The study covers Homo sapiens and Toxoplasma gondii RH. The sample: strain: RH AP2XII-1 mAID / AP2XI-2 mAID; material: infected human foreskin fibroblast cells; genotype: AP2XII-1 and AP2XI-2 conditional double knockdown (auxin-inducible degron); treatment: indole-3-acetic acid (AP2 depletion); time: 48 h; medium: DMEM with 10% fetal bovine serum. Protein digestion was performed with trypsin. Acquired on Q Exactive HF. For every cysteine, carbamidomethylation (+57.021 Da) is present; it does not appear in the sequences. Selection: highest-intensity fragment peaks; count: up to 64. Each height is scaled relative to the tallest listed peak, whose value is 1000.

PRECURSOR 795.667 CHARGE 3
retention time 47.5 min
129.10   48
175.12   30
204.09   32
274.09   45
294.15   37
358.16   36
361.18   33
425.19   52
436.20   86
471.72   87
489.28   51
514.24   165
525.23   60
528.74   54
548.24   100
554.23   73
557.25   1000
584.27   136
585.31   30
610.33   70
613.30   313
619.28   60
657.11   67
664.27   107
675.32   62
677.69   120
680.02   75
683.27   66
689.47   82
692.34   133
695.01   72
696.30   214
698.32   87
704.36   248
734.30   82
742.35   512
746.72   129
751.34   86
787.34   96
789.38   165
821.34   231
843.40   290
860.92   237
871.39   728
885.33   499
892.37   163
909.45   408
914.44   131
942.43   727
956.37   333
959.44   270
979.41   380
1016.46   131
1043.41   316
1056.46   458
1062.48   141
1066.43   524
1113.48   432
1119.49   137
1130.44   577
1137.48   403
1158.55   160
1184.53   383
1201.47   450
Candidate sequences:
1) RGNGEVEEANGAASSASDEEMM(+15.99)K (leaning, 75%)
2) RGNGEVEEANGAASSASDEEM(+15.99)MK (doubtful, 15%)
The fragments leave the site open.
Protein's organism: Toxoplasma gondii
Assignments (top candidate): b11^2 557.25, b8 871.39, b9 942.43, y10 1130.44, y10-CH4SO 1066.43, b7 742.35, y7 885.33, b10 1056.46, y11 1201.47, b11 1113.48, y11-CH4SO 1137.48, b12 1184.53, y9-CH4SO 979.41, y8 956.37, y9 1043.41, b6 613.30, a8 843.40, b5 514.24, y8-CH4SO 892.37, a9 914.44, b11-H2O^2 548.24, b9^2 471.72, b8^2 436.20, y6-CH4SO 734.30, y4 554.23, y5 683.27, b13-H2O^2 619.28, b10^2 528.74, y3 425.19, y1-H2O 129.10, y2 294.15, a6 585.31